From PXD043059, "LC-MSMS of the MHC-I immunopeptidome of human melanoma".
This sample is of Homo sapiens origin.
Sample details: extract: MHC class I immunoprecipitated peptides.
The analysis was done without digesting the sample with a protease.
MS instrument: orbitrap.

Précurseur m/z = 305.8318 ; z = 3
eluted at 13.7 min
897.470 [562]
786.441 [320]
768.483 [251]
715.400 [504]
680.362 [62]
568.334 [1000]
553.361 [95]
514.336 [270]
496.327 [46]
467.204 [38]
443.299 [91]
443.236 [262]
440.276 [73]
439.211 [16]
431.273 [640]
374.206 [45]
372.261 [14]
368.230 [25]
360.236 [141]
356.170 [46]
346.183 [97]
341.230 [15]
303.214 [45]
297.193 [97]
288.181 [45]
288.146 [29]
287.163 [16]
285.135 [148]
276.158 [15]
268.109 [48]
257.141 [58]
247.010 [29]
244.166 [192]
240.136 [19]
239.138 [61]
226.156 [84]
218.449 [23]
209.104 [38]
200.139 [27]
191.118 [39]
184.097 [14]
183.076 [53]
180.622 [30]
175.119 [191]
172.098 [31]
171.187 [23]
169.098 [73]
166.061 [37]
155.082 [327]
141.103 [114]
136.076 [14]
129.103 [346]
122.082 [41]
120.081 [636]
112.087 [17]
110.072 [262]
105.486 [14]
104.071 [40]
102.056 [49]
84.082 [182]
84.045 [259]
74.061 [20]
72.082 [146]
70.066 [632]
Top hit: EAFHAGKR
Confidence in the match: 0.99
Mods: none; Theoretical neutral mass: 914.4722 Da; Precursor error: +1.4 ppm; Bonds covered: 7 of 7; Neutral mass: 914.474 Da
Peak assignments: 84.045 -> imm(E-H2O), 84.082 -> imm(K-NH3), 102.056 -> a1, 110.072 -> imm(H), 112.087 -> imm(R-NH3), 120.081 -> imm(F), 175.119 -> y1, 180.622 -> y3²⁺, 183.076 -> b2-H2O, 209.104 -> internal HA, 239.138 -> y6³⁺, 257.141 -> internal FH-CO, 276.158 -> y5-NH3²⁺, 285.135 -> internal FH, 303.214 -> y2, 356.170 -> internal AFH, 360.236 -> y3, 431.273 -> y4, 467.204 -> b4-H2O, 568.334 -> y5, 715.400 -> y6, 786.441 -> y7